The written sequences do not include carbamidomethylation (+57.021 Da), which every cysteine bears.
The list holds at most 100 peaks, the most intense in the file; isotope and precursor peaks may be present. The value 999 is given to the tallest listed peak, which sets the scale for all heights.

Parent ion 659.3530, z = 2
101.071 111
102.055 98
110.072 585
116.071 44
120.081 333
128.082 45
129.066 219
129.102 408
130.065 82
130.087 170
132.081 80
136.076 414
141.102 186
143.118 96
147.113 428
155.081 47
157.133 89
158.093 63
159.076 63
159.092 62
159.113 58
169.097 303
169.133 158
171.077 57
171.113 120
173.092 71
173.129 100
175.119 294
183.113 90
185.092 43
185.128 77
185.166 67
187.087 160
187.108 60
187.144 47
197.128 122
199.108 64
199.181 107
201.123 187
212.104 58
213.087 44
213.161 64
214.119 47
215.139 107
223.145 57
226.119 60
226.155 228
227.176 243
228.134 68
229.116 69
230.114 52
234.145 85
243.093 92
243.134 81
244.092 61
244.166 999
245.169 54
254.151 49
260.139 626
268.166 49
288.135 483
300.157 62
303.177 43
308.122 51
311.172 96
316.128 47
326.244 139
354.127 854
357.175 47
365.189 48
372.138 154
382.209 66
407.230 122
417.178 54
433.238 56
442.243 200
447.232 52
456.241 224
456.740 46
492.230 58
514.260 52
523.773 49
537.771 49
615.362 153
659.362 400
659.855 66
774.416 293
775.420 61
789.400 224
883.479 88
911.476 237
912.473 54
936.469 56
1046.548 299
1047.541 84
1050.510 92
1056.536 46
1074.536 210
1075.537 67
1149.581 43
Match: EIRDLFHYPK (0.98)
Molecular formula: C62H92N16O16 | Calculated mass: 1316.6877 Da | Intensity explained: 40% | Cleavages seen: 6 of 9 | Source protein: Kynureninase (kynu-1, Q18026) | Protein positions: 54-63 | Measured neutral mass: 1316.691 Da
Fragment assignments: 102.055 = a1 | 110.072 = imm. H | 120.081 = imm. F | 129.102 = y1-H2O | 130.087 = y1-NH3 | 136.076 = imm. Y | 147.113 = y1 | 215.139 = a2 | 226.155 = y2-H2O | 243.134 = b2 | 244.166 = y2 | 245.169 = y2+i | 382.209 = b3-NH3 | 407.230 = y3 | 447.232 = b7-H2O^2 | 456.241 = b7^2 | 456.740 = b7^2+i | 514.260 = b4 | 537.771 = b8^2 | 774.416 = b6 | 775.420 = b6+i | 883.479 = a7 | 911.476 = b7 | 912.473 = b7+i | 1046.548 = a8 | 1056.536 = b8-H2O | 1074.536 = b8 | 1075.537 = b8+i

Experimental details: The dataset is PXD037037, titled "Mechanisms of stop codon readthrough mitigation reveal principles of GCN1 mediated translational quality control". Organisms in this study: Caenorhabditis elegans and Homo sapiens. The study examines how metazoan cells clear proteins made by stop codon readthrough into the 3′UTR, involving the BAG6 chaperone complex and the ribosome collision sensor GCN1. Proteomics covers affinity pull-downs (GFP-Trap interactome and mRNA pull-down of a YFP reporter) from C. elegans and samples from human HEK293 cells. Proteolysis was carried out with trypsin. MS instrument: Q Exactive HF | fragmentation: HCD.